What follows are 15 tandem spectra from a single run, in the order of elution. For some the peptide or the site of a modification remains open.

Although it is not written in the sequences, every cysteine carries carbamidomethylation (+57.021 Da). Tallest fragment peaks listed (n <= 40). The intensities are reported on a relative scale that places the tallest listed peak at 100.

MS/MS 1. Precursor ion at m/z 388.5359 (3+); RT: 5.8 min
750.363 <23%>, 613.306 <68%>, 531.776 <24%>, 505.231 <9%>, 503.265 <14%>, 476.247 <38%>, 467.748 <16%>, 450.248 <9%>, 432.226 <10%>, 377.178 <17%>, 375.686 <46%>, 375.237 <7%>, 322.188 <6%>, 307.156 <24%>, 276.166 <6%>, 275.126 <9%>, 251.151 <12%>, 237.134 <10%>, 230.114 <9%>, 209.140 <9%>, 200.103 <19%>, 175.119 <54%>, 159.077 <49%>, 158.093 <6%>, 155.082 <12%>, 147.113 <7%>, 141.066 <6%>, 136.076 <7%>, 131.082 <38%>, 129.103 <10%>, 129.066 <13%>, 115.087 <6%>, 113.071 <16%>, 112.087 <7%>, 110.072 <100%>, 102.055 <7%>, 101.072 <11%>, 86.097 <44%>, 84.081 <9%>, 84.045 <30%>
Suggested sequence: TGAALHHVSDR [firm]
Modifications: none; Mass error: +1.3 ppm; Protein match: Collagen alpha-1(VII) chain (Col7a1, Q63870); Location: 120-130; Taxon: Mus musculus; Observed mass: 1162.586 Da
Peaks accounted for:
175.119,y1 +R
377.178,y3 +SD
476.247,y4 +V
613.306,y5 +H
307.156,y5²⁺
750.363,y6 +H
375.686,y6²⁺
432.226,y7²⁺ +L
467.748,y8²⁺ +A
503.265,y9²⁺ +A
531.776,y10²⁺ +G
159.077,b2 +TG
230.114,b3 +A
158.093,y1-NH3
141.066,b2-H2O
131.082,a2
101.072,int(GA-CO)
129.066,int(GA)
200.103,int(GAA)
209.140,int(HV-CO)
237.134,int(HV)
251.151,int(LH)
275.126,int(HH)
322.188,int(ALH)
86.097,immonium L/I
110.072,immonium H
112.087,immonium R-NH3

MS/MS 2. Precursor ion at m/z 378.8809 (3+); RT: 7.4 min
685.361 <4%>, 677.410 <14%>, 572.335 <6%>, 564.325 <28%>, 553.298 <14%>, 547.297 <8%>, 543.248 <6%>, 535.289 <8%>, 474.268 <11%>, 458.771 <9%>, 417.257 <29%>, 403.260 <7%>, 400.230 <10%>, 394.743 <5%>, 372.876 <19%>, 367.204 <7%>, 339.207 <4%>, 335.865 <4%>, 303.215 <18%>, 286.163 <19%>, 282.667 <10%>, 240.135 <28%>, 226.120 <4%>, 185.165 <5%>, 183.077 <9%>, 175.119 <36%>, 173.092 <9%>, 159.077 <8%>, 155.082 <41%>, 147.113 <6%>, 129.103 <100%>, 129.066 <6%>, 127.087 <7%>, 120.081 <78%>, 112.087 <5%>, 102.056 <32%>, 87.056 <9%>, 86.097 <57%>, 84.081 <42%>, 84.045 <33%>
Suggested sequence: EAEKIFNKR [firm]
Modifications: none; Mass error: +1.4 ppm; Observed mass: 1133.621 Da
Peaks accounted for:
175.119,y1 +R
303.215,y2 +K
417.257,y3 +N
564.325,y4 +F
282.667,y4²⁺
677.410,y5 +I
339.207,y5²⁺
403.260,y6²⁺ +K
335.865,y8³⁺ +AE
286.163,b5²⁺
400.230,y3-NH3
547.297,y4-NH3
394.743,y6-NH3²⁺
458.771,y7-H2O²⁺
183.077,b2-H2O
553.298,b5-H2O
102.056,a1
173.092,a2
372.876,precursor-H2O³⁺
84.045,immonium E-H2O
84.081,immonium K-NH3
86.097,immonium L/I
87.056,immonium N
112.087,immonium R-NH3
120.081,immonium F

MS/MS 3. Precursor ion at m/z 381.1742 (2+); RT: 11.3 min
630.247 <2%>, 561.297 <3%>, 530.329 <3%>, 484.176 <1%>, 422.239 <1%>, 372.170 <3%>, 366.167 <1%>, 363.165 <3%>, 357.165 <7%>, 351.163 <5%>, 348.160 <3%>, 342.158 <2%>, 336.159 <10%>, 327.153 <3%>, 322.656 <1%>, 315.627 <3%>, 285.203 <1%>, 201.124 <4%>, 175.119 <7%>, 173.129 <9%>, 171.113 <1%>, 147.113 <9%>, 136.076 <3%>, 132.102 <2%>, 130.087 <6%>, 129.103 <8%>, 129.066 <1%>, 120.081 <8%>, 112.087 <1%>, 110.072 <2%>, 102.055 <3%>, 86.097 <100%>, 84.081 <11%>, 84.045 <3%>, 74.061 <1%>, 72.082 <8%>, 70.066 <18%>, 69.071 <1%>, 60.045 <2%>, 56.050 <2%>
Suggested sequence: not identified
Observed mass: 760.334 Da

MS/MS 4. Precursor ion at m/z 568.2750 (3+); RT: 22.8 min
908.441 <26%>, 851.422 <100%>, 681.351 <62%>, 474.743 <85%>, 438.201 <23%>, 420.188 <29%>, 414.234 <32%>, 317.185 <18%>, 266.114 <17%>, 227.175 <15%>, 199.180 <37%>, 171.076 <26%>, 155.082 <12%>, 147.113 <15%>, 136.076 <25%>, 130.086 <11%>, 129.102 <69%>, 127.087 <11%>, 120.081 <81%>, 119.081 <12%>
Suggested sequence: no reliable match
Observed mass: 1701.803 Da

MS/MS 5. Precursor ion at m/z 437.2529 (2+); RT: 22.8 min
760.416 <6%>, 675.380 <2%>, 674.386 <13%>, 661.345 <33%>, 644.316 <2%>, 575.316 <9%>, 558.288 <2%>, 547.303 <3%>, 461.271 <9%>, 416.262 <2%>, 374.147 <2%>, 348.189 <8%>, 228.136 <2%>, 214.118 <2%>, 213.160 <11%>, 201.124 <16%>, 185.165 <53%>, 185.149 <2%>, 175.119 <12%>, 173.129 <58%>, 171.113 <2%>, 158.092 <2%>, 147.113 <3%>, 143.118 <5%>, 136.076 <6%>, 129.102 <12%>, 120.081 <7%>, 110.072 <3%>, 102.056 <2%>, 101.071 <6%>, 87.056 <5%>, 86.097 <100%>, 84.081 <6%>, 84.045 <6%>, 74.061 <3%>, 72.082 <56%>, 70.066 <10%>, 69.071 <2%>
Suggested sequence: LVNLCVR [fair]
Observed mass: 872.491 Da
Peaks accounted for:
175.119,y1 +R
547.303,y4 +LCV
661.345,y5 +N
760.416,y6 +V
213.160,b2 +LV
158.092,y1-NH3
644.316,y5-NH3
185.165,a2
214.118,int(VN)
228.136,int(NL)
72.082,immonium V
86.097,immonium L/I
87.056,immonium N

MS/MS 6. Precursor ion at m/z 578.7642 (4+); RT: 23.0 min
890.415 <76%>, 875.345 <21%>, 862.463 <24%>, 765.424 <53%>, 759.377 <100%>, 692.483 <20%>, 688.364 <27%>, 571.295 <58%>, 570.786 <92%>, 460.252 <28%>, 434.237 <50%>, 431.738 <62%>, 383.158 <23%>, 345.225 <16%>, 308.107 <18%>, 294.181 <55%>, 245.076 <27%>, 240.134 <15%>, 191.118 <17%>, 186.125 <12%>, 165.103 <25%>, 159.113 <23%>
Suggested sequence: FCDEKVSVDENVMSTHSTAR [good]
Modifications: only the fixed ones; Mass error: +2.9 ppm; Protein match: FAT atypical cadherin 1 (Fat1, A0A1L1SQU7); Location: 3772-3791; Taxon: Mus musculus; Observed mass: 2311.028 Da
Peaks accounted for:
434.237,y4
571.295,y5 +H
759.377,y7 +ST
890.415,y8 +M
308.107,b2 +FC
165.103,y3-H2O²⁺

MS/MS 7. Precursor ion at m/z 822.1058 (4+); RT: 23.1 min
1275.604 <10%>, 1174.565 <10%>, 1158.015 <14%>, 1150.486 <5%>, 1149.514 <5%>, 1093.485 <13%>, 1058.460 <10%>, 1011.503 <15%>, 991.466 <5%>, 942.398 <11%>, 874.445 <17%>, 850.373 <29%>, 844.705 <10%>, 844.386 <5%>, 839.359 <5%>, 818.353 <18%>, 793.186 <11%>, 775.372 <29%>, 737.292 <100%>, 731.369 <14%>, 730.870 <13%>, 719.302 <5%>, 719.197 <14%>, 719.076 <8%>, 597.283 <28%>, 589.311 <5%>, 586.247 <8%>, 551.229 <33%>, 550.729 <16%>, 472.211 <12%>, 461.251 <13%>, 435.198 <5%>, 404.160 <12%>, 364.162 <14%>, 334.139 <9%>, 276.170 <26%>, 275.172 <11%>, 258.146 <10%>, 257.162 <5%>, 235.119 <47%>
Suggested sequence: GEFKCDPHEATCYDDGKTYHVGEQWQK [firm]
Modifications: only the fixed ones; Mass error: +0.4 ppm; Protein match: Fibronectin (Fn1, P11276); Location: 2374-2400; Taxon: Mus musculus; Observed mass: 3284.394 Da
Peaks accounted for:
275.172,y2 +QK
461.251,y3 +W
589.311,y4 +Q
775.372,y6 +GE
874.445,y7 +V
1011.503,y8 +H
1174.565,y9 +Y
1275.604,y10 +T
730.870,y12²⁺ +GK
1093.485,y18²⁺
1158.015,y19²⁺ +E
850.373,y21³⁺ +PH
334.139,b3 +GEF
737.292,b6 +KCD
550.729,b9²⁺ +PHE
586.247,b10²⁺ +A
942.398,b24³⁺
257.162,y2-H2O
258.146,y2-NH3
235.119,int(PH)
276.170,int(FK)
364.162,int(PHE)
404.160,int(KCD)
435.198,int(PHEA)
551.229,int(FKCD)
731.369,y12²⁺ isotope

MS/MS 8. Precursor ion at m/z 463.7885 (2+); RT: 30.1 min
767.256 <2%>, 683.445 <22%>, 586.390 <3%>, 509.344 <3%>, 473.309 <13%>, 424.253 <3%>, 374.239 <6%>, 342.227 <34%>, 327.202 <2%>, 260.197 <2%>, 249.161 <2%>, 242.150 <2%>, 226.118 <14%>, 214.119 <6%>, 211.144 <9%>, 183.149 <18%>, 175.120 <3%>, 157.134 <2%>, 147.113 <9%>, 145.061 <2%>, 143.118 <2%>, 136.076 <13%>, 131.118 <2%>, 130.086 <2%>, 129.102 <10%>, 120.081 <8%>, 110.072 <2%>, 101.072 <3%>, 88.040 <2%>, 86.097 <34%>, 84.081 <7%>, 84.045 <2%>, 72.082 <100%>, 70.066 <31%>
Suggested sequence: GSVPIVNLK [firm]
Modifications: none; Mass error: +3.0 ppm; Protein match: Collagen alpha-1(XVIII) chain (Col18a1, P39061); Location: 1657-1665; Taxon: Mus musculus; Observed mass: 925.562 Da
Peaks accounted for:
147.113,y1 +K
260.197,y2 +L
374.239,y3 +N
473.309,y4 +V
586.390,y5 +I
683.445,y6 +P
342.227,y6²⁺
145.061,b2 +GS
129.102,y1-H2O
130.086,y1-NH3
226.118,b3-H2O
183.149,int(PI-CO)
211.144,int(PI)
214.119,int(VN)
327.202,int(IVN)
424.253,int(PIVN)
70.066,immonium P
72.082,immonium V
84.081,immonium K-NH3
86.097,immonium L/I

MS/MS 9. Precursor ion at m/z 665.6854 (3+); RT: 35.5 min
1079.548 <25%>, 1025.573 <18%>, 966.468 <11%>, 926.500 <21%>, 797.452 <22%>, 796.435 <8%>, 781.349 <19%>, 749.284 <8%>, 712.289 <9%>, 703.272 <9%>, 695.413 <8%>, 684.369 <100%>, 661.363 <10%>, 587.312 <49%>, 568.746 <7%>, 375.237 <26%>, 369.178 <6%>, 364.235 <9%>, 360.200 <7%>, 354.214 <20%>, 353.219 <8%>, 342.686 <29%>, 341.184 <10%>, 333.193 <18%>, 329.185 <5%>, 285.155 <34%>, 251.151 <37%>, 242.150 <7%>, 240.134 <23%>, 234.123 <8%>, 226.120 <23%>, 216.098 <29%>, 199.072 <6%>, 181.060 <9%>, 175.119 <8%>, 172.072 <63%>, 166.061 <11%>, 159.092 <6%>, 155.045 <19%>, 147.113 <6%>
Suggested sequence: ESGLETPQKVELPPDVTR [good]
Modifications: none; Mass error: +1.2 ppm; Protein match: Collagen alpha-1(VII) chain (Col7a1, Q63870); Location: 452-469; Taxon: Mus musculus; Observed mass: 1994.034 Da
Peaks accounted for:
175.119,y1 +R
375.237,y3 +VT
587.312,y5 +PD
684.369,y6 +P
342.686,y6²⁺
797.452,y7 +L
926.500,y8 +E
1025.573,y9 +V
285.155,y5-H2O²⁺
796.435,y14-NH3²⁺
199.072,b2-H2O
369.178,b4-H2O
226.120,int(PQ)
354.214,int(PQK)
695.413,int(PQKVEL)

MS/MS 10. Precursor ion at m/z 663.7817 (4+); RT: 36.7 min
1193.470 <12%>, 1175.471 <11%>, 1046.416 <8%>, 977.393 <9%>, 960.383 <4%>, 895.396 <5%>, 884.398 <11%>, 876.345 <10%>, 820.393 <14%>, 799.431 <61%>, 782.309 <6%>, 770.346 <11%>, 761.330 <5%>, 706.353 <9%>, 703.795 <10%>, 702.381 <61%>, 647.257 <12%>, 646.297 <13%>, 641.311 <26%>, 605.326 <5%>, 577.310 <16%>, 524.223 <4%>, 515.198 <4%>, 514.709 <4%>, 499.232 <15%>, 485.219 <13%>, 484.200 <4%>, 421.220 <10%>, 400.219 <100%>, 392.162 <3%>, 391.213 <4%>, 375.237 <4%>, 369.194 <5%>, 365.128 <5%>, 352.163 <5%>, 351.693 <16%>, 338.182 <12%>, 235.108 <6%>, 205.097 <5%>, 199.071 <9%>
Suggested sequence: FGFCPM[Oxidation]AAHEEICTTNEGVM[Oxidation]YR [good]
Modifications: oxidation on M6 and oxidation on M20; Mass error: +2.4 ppm; Protein match: Fibronectin (Fn1, P11276); Location: 458-479; Taxon: Mus musculus; Observed mass: 2651.098 Da
Peaks accounted for:
338.182,y2 +YR
485.219,y3 +M[Oxidation]
641.311,y5 +GV
770.346,y6 +E
884.398,y7 +N
205.097,b2 +FG
352.163,b3 +F
647.257,b11²⁺
703.795,b12²⁺ +I
421.220,y3-CH4SO
577.310,y5-CH4SO
706.353,y6-CH4SO
820.393,y7-CH4SO

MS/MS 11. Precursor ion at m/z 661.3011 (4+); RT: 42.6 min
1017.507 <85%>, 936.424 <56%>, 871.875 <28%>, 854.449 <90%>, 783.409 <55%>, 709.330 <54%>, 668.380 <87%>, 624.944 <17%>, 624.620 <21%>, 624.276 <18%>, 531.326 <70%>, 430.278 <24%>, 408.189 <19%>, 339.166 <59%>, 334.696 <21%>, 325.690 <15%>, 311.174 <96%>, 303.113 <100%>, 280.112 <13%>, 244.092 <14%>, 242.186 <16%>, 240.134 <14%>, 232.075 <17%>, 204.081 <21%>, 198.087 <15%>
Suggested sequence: EGGLCAALKEECCFYADHTGVVR [good]
Modifications: only the fixed ones; Mass error: +1.1 ppm; Observed mass: 2641.175 Da
Peaks accounted for:
430.278,y4
531.326,y5 +T
668.380,y6 +H
334.696,y6²⁺
783.409,y7 +D
854.449,y8 +A
1017.507,y9 +Y
871.875,y14²⁺
624.276,y15³⁺ +K
709.330,y18³⁺ +AAL
244.092,b3 +EGG
325.690,y6-H2O²⁺
339.166,b4-H2O
204.081,int(CA-CO)
232.075,int(CA)
242.186,int(LK)
303.113,int(CAA)

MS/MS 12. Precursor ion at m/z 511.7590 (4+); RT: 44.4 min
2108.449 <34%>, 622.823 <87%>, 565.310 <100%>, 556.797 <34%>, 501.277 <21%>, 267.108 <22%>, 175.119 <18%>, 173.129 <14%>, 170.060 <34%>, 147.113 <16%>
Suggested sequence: EHFWSIDQTEFRVPPR [good]
Modifications: none; Mass error: +5.2 ppm; Protein match: Myoferlin (Myof, Q69ZN7); Location: 1854-1869; Taxon: Mus musculus; Observed mass: 2043.007 Da
Peaks accounted for:
175.119,y1 +R
501.277,y8²⁺
565.310,y9²⁺ +Q
622.823,y10²⁺ +D
267.108,b2 +EH
556.797,y9-NH3²⁺

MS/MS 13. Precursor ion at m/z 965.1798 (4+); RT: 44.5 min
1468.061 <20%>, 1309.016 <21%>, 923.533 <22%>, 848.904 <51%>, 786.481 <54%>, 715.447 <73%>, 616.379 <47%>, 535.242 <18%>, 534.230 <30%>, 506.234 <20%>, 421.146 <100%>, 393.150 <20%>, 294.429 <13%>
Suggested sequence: [Gln->pyro-Glu]-QDGHLWCSTTSNYEQDQKYSFCTDHAVLVQTR [tentative]
Observed mass: 3856.690 Da
Peaks accounted for:
616.379,y5
715.447,y6 +V
786.481,y7 +A
923.533,y8 +H
848.904,y14²⁺
421.146,b4
534.230,b5 +L
1468.061,b24²⁺
393.150,a4
506.234,a5

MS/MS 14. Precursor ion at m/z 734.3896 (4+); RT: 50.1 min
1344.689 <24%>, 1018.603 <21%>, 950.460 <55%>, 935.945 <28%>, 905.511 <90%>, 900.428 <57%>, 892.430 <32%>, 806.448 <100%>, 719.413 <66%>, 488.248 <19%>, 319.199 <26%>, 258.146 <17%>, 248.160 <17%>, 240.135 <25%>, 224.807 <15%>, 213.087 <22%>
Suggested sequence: EKTGPM[Oxidation]KEINLSPDSSSVIVSGLMVATK [good]
Modifications: oxidation on M6; Mass error: +6.9 ppm; Protein match: Fibronectin (Fn1, P11276); Location: 1850-1877; Taxon: Mus musculus; Observed mass: 2933.529 Da
Peaks accounted for:
248.160,y2 +TK
319.199,y3 +A
719.413,y7
806.448,y8 +S
905.511,y9 +V
1018.603,y10 +I
258.146,b2 +EK
1344.689,b12
240.135,b2-H2O
900.428,b8-NH3
950.460,b18-NH3²⁺
213.087,int(PD)

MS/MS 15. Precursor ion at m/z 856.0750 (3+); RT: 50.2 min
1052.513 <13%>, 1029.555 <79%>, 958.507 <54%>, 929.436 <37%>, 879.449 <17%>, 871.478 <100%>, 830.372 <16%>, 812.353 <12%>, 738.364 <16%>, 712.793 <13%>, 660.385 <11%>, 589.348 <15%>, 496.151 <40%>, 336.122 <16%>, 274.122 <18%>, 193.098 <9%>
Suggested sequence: EGLHYTEVCGYDIASPNAGPLFR [good]
Modifications: only the fixed ones; Mass error: +2.9 ppm; Protein match: Tripeptidyl-peptidase 2 (Tpp2, Q64514); Location: 606-628; Taxon: Mus musculus; Observed mass: 2565.203 Da
Peaks accounted for:
589.348,y5
660.385,y6 +A
871.478,y8 +PN
958.507,y9 +S
1029.555,y10 +A
830.372,b7
929.436,b8 +V
712.793,b12²⁺
812.353,b7-H2O
336.122,int(GYD)
496.151,int(CGYD)

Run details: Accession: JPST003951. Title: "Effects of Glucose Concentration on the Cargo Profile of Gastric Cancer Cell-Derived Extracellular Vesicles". The sample material stems from Mus musculus. The study asks how glucose availability shapes the cargo of extracellular vesicles released by gastric cancer cells. GAN-KP mouse gastric cancer cells were cultured in normal glucose, high glucose or long-term high glucose (a model of chronic diabetes), and EVs from the conditioned media were profiled by proteomics and transcriptomics. Experimental condition: strain: GAN-KP gastric cancer cells; material: extracellular vesicles from conditioned medium. Peptides were produced with trypsin as the protease. Instrument: Q Exactive.